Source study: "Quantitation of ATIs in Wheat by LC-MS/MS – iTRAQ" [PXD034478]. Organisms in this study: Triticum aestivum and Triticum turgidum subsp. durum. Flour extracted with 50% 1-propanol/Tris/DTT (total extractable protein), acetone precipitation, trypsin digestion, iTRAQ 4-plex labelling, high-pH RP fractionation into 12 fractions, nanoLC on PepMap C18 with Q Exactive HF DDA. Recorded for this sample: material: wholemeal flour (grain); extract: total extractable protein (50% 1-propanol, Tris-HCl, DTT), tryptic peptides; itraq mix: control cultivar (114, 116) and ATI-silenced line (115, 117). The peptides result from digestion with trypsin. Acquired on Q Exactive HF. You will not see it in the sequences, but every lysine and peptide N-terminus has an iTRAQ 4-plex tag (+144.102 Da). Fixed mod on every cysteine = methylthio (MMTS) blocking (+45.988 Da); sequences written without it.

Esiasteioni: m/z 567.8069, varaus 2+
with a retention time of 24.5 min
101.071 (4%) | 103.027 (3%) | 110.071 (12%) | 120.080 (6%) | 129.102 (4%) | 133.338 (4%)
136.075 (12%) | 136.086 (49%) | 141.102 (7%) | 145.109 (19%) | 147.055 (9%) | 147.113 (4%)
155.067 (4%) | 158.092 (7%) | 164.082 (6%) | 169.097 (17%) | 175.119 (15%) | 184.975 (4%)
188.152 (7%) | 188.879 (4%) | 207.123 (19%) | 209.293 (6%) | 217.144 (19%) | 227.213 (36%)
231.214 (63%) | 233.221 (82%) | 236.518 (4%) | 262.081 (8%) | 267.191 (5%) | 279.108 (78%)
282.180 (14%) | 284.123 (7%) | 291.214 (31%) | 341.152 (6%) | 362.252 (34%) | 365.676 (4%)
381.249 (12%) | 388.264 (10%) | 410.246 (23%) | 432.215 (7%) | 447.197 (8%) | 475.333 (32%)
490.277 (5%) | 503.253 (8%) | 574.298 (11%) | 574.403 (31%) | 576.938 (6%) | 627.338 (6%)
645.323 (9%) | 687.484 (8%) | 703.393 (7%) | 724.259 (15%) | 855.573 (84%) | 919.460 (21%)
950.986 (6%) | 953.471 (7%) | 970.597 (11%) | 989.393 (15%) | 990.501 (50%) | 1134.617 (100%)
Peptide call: ASEAAALAMR [0.90]
Elemental formula: C44[13C]3H83N14[15N]O15S
Calculated monoisotopic mass: 1133.5985 Da
Intensity explained: 10%
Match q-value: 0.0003
Ions assigned: y1+ (175.119); y4+ (490.277); y7+ (703.393); y9+ (919.460); b3+ (432.215); b4+ (503.253); b5+ (574.298); b6+ (645.323); y1-NH3+ (158.092); a1+ (188.152); cleaved tag (145.109)